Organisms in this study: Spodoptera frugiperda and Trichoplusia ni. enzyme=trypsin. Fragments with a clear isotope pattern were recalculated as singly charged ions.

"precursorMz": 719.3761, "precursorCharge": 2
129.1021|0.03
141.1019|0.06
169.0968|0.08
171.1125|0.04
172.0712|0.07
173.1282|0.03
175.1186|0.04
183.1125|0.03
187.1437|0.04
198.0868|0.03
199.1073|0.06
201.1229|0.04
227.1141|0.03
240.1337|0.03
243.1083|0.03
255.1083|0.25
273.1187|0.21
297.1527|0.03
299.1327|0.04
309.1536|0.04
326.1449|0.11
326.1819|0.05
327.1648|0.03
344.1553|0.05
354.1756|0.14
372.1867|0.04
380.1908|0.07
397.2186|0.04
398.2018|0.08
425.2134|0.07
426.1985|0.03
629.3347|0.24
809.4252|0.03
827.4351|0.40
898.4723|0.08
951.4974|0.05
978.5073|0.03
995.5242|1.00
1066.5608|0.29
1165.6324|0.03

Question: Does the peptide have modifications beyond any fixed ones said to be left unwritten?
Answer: No, none to report.

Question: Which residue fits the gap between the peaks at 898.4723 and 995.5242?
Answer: The gap equals 97.0519 and corresponds to proline (P), which has a residue mass of 97.0528.

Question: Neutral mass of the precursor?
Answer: 1436.738 Da, calculated as (m/z − 1.00728) × 2.

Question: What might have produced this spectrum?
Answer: {"GNTVAPAPTPTGGAAR": "confident, 99%"}

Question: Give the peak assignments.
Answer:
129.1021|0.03 [?]
141.1019|0.06 [internal-AP-CO]
169.0968|0.08 [internal-AP]
171.1125|0.04 [internal-VA]
172.0712|0.07 [b2]
173.1282|0.03 [internal-TV-CO]
175.1186|0.04 [y1]
183.1125|0.03 [internal-TV-H2O]
187.1437|0.04 [?]
198.0868|0.03 [?]
199.1073|0.06 [internal-PT]
201.1229|0.04 [internal-TV]
227.1141|0.03 [?]
240.1337|0.03 [internal-APA]
243.1083|0.03 [?]
255.1083|0.25 [b3-H2O]
273.1187|0.21 [b3]
297.1527|0.03 [?]
299.1327|0.04 [?]
309.1536|0.04 [?]
326.1449|0.11 [?]
326.1819|0.05 [?]
327.1648|0.03 [?]
344.1553|0.05 [?]
354.1756|0.14 [b4-H2O]
372.1867|0.04 [b4]
380.1908|0.07 [?]
397.2186|0.04 [?]
398.2018|0.08 [?]
425.2134|0.07 [b5-H2O]
426.1985|0.03 [b5-NH3]
629.3347|0.24 [y7]
809.4252|0.03 [?]
827.4351|0.40 [y9]
898.4723|0.08 [y10]
951.4974|0.05 [?]
978.5073|0.03 [?]
995.5242|1.00 [y11]
1066.5608|0.29 [y12]
1165.6324|0.03 [y13]